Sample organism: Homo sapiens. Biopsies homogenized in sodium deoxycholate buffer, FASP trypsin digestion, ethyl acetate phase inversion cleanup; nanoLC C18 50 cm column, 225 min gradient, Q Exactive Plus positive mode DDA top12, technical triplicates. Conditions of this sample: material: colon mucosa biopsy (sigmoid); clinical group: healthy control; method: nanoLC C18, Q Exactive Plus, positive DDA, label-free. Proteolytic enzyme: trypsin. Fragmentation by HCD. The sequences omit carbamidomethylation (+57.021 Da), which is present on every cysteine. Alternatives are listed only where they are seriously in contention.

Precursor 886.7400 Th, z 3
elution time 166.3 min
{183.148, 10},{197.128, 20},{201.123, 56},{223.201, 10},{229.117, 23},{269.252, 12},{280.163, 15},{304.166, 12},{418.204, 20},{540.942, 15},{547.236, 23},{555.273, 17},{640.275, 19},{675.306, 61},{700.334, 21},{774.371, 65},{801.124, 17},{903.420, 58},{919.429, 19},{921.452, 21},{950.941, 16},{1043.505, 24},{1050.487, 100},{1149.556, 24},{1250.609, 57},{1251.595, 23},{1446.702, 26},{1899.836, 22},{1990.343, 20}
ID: DINDNPPTCPSPVTVFEVQENER at M+1 0.55; else DIN[Deamidated]DNPPTCPSPVTVFEVQENER 0.20; else DINDN[Deamidated]PPTCPSPVTVFEVQENER 0.15
Measured neutral mass: 2657.198 Da (M+1 peak)
Fragment matches, assuming the first: 304.166 = y2, 418.204 = y3, 547.236 = y4, 675.306 = y5, 774.371 = y6, 903.420 = y7, 1050.487 = y8, 1149.556 = y9, 1250.609 = y10, 1446.702 = y12, 1043.505 = y18(2+), 229.117 = b2, 201.123 = a2, 197.128 = internal PV, 640.275 = internal PPTCPS